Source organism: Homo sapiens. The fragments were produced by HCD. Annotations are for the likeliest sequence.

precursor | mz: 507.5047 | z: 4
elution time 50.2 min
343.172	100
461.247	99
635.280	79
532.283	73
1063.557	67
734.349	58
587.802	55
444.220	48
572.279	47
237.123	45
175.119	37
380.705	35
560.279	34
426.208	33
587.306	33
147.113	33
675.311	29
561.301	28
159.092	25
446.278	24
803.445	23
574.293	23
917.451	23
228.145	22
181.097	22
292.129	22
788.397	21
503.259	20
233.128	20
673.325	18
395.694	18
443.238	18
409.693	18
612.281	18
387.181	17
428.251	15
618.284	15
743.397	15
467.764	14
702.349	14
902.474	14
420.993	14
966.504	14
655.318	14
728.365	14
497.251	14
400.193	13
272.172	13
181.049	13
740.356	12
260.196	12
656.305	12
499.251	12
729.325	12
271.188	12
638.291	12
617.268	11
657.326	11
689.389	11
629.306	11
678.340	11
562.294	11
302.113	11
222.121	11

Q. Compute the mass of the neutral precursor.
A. Using (m/z − 1.00728) × 4, the mass is 2025.990 Da.

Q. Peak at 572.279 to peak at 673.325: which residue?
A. The match is threonine (T): gap 101.046, residue mass 101.048.

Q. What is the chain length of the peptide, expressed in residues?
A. A total of 16 residues.

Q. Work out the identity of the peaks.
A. 147.113 y1 | 159.092 imm(W) | 228.145 b2 | 260.196 y2 | 292.129 YQ internal | 302.113 DW internal | 343.172 b3 | 409.693 b7-H2O++ | 426.208 b4-H2O | 444.220 b4 | 446.278 y3 | 503.259 PYNK internal | 532.283 y8++ | 561.301 y4 | 572.279 b5 | 587.306 y9-H2O++ | 587.802 y9-NH3++ | 618.284 PYNKD internal | 655.318 b6-H2O | 656.305 b6-NH3 | 673.325 b6 | 689.389 y5 | 728.365 y11++ | 803.445 y6 | 966.504 y7 | 1063.557 y8

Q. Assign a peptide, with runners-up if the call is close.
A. RADTQTYQPYNKDWIK [99%]

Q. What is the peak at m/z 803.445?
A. m/z 803.445: y6, the last 6 residues (NKDWIK), charge 1+.

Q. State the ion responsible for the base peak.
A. m/z 343.172 = b3; the first 3 residues (RAD), charge 1+.

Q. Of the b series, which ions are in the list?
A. b2, b3, b4, b5 and b6.